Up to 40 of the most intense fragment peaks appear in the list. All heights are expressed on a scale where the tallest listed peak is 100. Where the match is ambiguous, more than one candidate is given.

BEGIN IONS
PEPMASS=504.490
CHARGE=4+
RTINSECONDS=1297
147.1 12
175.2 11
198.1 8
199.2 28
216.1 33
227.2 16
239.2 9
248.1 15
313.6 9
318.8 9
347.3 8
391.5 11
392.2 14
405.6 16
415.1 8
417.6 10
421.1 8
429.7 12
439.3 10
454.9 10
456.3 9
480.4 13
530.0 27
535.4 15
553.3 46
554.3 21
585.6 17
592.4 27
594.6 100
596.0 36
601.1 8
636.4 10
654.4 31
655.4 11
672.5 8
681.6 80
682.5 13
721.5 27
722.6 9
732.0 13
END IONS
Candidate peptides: {"SKSSYTC[Propionamide]EVTHEGSTVTK": "probable"}
PTMs: propionamide on C7 | Explained intensity: 72% | Precursor neutral mass: 2013.931 Da | Order not shown by the fragments: S1-K2, S3-Y5, S14-T15
Interpreted peaks:
ion	m/z
y11^2	594.6
y12^2	681.6
b5	553.3
b2	216.1
b6	654.4
b2-NH3	199.2
y6	592.4
y7	721.5
y10^2	530.0
b5 M+1	554.3
y2	248.1
y5	535.4
y13^2 or b13-H2O^2	732.0
y9^2	480.4
y1	147.1
y8^2	429.7
b6 M+1	655.4
b6-H2O	636.4
y7 M+1	722.6
b2-H2O	198.1
b7^2	415.1
y12-H2O^2	672.5
y3	347.3

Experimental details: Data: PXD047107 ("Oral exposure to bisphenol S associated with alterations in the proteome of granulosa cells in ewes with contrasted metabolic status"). The sample derives from Ovis aries. The study examines how chronic oral bisphenol S exposure (0 or 50 µg/kg/day) affects the granulosa cell proteome of ewes on restricted or well-fed diets, in a 2x2 design with 4 pooled biological replicates per group. Digestion of the proteins employed trypsin. Spectra from LTQ Orbitrap Velos. The fragment scans are low resolution (about ±0.5 m/z).